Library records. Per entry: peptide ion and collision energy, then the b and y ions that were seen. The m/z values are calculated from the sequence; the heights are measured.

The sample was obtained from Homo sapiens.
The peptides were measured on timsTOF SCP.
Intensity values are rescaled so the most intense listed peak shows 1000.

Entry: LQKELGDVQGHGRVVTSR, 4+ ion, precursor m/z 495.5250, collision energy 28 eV
363.199 = 205 [y(3)]; 387.733 = 615 [y(7) 2+]; 456.262 = 582 [y(8) 2+]; 462.267 = 287 [y(4)]
484.773 = 779 [y(9) 2+]; 499.287 = 353 [b(4)]; 548.802 = 1000 [y(10) 2+]; 598.336 = 647 [y(11) 2+]
603.317 = 418 [b(11) 2+]; 612.372 = 172 [b(5)]; 684.361 = 336 [y(13) 2+]; 740.903 = 680 [y(14) 2+]

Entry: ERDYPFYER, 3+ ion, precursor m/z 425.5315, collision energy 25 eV
282.624 = 479 [b(4) 2+]; 286.151 = 427 [b(2)]; 331.151 = 487 [b(5) 2+]; 401.178 = 949 [b(3)]
467.225 = 684 [y(3)]; 564.241 = 385 [b(4)]; 614.293 = 1000 [y(4)]; 711.346 = 504 [y(5)]
808.362 = 376 [b(6)]

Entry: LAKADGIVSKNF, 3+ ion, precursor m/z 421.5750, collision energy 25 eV
280.129 = 423 [y(2)]; 382.719 = 954 [y(7) 2+]; 384.261 = 154 [b(4)]; 408.224 = 362 [y(3)]
428.250 = 169 [b(9) 2+]; 440.232 = 292 [y(8) 2+]; 495.256 = 516 [y(4)]; 499.287 = 461 [b(5)]
549.319 = 639 [b(11) 2+]; 556.309 = 500 [b(6)]; 575.317 = 1000 [y(11) 2+]; 594.325 = 392 [y(5)]
669.393 = 423 [b(7)]; 768.461 = 231 [b(8)]